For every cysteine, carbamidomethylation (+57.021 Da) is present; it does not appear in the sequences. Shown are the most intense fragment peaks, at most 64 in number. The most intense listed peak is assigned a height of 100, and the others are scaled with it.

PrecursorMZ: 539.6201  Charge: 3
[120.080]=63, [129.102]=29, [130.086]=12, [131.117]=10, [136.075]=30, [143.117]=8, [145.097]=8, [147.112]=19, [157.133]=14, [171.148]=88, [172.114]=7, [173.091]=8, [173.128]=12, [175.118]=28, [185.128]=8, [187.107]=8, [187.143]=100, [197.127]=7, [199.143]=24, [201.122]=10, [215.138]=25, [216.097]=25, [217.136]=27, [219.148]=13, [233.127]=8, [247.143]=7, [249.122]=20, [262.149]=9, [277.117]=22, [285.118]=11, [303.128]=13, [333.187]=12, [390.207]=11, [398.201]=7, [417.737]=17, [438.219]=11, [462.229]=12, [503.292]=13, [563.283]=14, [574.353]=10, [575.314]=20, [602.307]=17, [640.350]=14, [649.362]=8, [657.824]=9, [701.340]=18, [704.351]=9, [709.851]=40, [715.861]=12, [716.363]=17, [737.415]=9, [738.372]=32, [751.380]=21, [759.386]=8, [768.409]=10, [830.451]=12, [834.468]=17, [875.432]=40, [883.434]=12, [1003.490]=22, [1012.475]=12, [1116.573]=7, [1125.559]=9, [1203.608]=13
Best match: VVSQSLQHYLESAR (0.99)
Modified residues: none
Chemical formula: C70H113N21O23
Precursor mass error: +4.1 ppm
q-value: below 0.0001
Source protein: Ubiquitin conjugation factor E4 B (UBE4B, A0A671V0X1)
Position in protein: 701-714
Precursor neutral mass: 1615.838 Da
Order taken from the database: S3-Q4, S12-A13
Marked peaks: 175.118 (y1+); 333.187 (y3+); 462.229 (y4+); 575.314 (y5+); 738.372 (y6+); 875.432 (y7+); 438.219 (y7++); 1003.490 (y8+); 1116.573 (y9+); 1203.608 (y10+); 602.307 (y10++); 709.851 (y12++); 759.386 (y13++); 199.143 (b2+); 657.824 (y11-NH3++); 701.340 (y12-NH3++); 171.148 (a2+); 285.118 (int SQS-H2O); 303.128 (int SQS); 136.075 (Imm-Y)

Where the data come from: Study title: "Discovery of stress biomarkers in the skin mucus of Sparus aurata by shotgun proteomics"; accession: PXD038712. Species sampled: Sparus aurata. Experimental condition: material: skin mucus; treatment: hypoxia. Digested with trypsin. Spectrometer: Q Exactive.